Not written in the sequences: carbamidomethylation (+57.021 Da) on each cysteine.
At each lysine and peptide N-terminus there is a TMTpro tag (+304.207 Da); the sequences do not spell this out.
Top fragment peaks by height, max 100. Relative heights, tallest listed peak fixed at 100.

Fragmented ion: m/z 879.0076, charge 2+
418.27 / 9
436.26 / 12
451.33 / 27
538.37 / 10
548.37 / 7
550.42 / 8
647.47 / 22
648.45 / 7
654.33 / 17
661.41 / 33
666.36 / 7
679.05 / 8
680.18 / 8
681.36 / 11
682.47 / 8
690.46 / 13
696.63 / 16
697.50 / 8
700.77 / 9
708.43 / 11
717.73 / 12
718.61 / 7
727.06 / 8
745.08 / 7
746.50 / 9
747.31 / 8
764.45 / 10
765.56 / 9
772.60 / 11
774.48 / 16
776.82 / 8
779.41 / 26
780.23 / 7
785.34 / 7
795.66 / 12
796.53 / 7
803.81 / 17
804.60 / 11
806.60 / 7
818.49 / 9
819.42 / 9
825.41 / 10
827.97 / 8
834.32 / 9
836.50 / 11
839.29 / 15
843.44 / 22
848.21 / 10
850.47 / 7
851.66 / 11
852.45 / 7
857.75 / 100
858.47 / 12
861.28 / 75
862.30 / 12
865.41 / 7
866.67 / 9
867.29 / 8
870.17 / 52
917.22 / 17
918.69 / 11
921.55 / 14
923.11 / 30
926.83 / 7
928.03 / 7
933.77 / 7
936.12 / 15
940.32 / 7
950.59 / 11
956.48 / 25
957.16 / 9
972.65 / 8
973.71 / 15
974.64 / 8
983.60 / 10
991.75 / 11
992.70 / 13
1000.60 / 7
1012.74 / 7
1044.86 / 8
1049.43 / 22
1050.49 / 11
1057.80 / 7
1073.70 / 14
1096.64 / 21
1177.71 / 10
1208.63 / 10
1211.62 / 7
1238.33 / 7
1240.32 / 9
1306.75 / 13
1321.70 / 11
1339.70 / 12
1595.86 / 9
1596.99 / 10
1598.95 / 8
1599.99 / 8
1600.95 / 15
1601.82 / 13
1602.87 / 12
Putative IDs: {"LQDLFQQEK": 0.99}
Mods: only the fixed ones; Molecular formula: C67[13C]14H131N15[15N]4O23; Monoisotopic mass: 1756.0016 Da; Bond coverage: 8 of 8; From protein: 1-phosphatidylinositol 3-phosphate 5-kinase (Pikfyve, A0A8I5YBG1); Position in protein: 1539-1547
Ion assignments: {"418.27": "b1+", "451.33": "y1+", "661.41": "b3+", "690.46": "y3-H2O+", "708.43": "y3+", "746.50": "a4+", "774.48": "b4+", "818.49": "y4-H2O+", "836.50": "y4+", "870.17": "precursor-H2O++", "921.55": "b5+", "983.60": "y5+", "1096.64": "y6+", "1177.71": "b7+", "1211.62": "y7+", "1306.75": "b8+", "1321.70": "y8-H2O+", "1339.70": "y8+"}

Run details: The sample was taken from Rattus norvegicus. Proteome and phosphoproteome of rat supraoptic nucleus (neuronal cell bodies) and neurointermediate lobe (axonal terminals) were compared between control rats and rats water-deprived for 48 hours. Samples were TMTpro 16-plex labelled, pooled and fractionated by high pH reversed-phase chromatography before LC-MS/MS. Conditions of this sample: strain: Sprague Dawley; material: supraoptic nucleus (neuronal cell bodies); group: treatments mixed within TMT plex: control and 48 h water deprivation; fraction: 12. The digestion used trypsin. Instrument: Orbitrap Fusion Lumos, CID. Fragment masses are of low resolution, good to about 0.5 m/z.